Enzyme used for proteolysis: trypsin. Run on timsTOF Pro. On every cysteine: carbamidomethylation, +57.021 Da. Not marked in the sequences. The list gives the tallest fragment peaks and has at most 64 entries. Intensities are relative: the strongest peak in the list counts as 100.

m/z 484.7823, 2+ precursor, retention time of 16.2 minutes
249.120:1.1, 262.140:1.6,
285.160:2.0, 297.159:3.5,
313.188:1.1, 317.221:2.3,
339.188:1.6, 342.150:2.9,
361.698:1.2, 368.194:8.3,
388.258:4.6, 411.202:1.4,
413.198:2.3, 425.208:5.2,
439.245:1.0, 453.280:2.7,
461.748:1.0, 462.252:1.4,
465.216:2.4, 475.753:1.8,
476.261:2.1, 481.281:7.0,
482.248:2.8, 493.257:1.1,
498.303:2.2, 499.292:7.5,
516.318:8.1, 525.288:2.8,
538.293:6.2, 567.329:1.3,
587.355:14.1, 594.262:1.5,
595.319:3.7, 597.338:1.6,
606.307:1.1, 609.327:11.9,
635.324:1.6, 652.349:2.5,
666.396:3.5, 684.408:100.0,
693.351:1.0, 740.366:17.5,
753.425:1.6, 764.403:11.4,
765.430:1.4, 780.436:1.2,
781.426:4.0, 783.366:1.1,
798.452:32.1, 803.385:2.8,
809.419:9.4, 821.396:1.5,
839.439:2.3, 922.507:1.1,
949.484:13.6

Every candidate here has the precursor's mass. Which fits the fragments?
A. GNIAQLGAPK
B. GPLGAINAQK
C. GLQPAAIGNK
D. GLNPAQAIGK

D, sequence GLNPAQAIGK. Ion types: b and y; matched: 3 for A, 0 for B, 2 for C and 9 for D.

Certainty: very strong
Interpreted peaks:
317.221	y3 +IGK
388.258	y4 +A
516.318	y5 +Q
587.355	y6 +A
684.408	y7 +P
798.452	y8 +N
285.160	b3 +GLN
652.349	b7
765.430	b8 +I
499.292	y5-17
781.426	y8-17
635.324	b7-17
297.159	internal-PAQ
313.188	internal-QAI
368.194	internal-PAQA
411.202	internal-NPAQ
481.281	internal-PAQAI
Likely interfering peptide: QVMALYDK, charge 2, m/z 484.25; its peaks: y2 262.140, y3 425.208, y4 538.293, y5 609.327, y6 740.366, b7 821.396, y7 839.439